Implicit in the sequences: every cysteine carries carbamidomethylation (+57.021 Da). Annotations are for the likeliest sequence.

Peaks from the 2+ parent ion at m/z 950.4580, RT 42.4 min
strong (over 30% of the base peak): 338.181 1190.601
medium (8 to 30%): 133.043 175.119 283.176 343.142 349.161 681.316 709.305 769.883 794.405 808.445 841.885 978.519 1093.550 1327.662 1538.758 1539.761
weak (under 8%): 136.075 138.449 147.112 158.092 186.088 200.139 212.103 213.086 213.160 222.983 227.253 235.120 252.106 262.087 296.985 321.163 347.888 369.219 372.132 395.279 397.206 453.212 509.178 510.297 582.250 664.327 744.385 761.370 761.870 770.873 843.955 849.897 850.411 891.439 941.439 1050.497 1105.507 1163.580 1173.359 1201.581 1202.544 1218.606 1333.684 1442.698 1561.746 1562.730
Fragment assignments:
y1 +R 175.12
y2 +Y 338.18
y3 +D 453.21
y4 +E 582.25
y5 +V 681.32
y6 +L 794.41
y8 +AI 978.52
y9 +D 1093.55
y10 +P 1190.60
y11 +H 1327.66
y11²⁺ 664.33
y13 +PN 1538.76
y13²⁺ 769.88
y14²⁺ +C 849.90
b6 709.31
b10 1105.51
y1-NH3 158.09
y13-NH3²⁺ 761.37
b3-H2O 343.14
p-NH3²⁺ 941.44
internal PN 212.10
internal PD 213.09
internal LV 213.16
internal HP 235.12
internal TC 262.09
internal PNH 349.16
internal CPN 372.13
internal PDAI 397.21
imm. C(cam) 133.04
imm. Y 136.08
y13-NH3²⁺ 13C 761.87
y13 13C 1539.76
First choice: VTCPNHPDAILVEDYR via the M+1 peak
How sure: fairly high, 90%
Alternative assignments: none
Modified residues: only the fixed ones | Molecular formula: C82H127N23O27S | Calculated mass: 1897.8992 Da | Backbone bonds with an ion: 12 of 15 | Protein match: Transcription initiation factor IIB (GTF2B, Q00403) | Residues: 13-28 | Species: Homo sapiens | Measured neutral mass: 1898.901 Da (M+1 peak) | Order not shown by the fragments: V1-T2, P4-N5, A9-I10

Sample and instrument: The sample under study is from Homo sapiens. The sample: clinical group: rheumatoid arthritis; material: CD8+ T cells; treatment: tocilizumab; time: 4 months; method: LC-MS/MS Q Exactive. The proteins underwent trypsin digestion. Note that fragmentation was by HCD.